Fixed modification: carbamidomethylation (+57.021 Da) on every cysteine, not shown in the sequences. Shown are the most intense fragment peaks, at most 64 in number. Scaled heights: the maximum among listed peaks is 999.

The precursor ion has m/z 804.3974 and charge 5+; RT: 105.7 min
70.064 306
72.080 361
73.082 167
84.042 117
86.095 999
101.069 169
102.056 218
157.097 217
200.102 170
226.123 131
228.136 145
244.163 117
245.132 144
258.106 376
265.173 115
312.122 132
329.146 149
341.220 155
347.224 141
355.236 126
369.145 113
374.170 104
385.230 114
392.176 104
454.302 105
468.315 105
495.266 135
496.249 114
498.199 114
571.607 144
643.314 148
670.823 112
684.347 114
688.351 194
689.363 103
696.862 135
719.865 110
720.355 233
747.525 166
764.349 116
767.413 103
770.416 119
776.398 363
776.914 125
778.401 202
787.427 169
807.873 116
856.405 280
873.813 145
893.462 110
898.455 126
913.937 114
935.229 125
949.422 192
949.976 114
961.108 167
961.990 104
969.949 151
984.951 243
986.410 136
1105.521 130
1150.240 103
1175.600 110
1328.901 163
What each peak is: 688.351 is y(6)+, 787.427 is y(7)+, 807.873 is y(13)++, 856.405 is y(14)++, 949.422 is y(16)++, 984.951 is y(17)++, 157.097 is b(2)+, 228.136 is b(3)+, 341.220 is b(4)+, 454.302 is b(5)+, 719.865 is b(14)++, 776.398 is b(15)++, 770.416 is y(7)-NH3+, 767.413 is b(15)-H2O++, 258.106 is int. AAD, 329.146 is int. AQE, 374.170 is int. PFE, 70.064 is imm. P, 72.080 is imm. V, 86.095 is imm. L/I, 101.069 is imm. Q, 102.056 is imm. E
Matches:
- VGALLLCDMAHISGLVAAQEAADPFEYCDIVTTTTHK (confidence 90%)
Modified residues: only the fixed ones | Protein match: Serine hydroxymethyltransferase (L484_026837, W9RUJ2) | Measured neutral mass: 4016.951 Da | Order not shown by the fragments: V1-G2, L6-G14, V16-E20, A22-D23, F25-I30, T32-K37

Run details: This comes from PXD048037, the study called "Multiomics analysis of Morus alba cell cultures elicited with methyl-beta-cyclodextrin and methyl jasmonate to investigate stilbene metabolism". Sampled organism(s): Morus alba. Experimental condition: material: suspension culture cells; extract: total protein, phenol extraction, tryptic digest; time: 72 h. Peptides were generated by digestion with trypsin. The measurements used 6550 iFunnel Q-TOF LC/MS as the mass spectrometer and CID for fragmentation.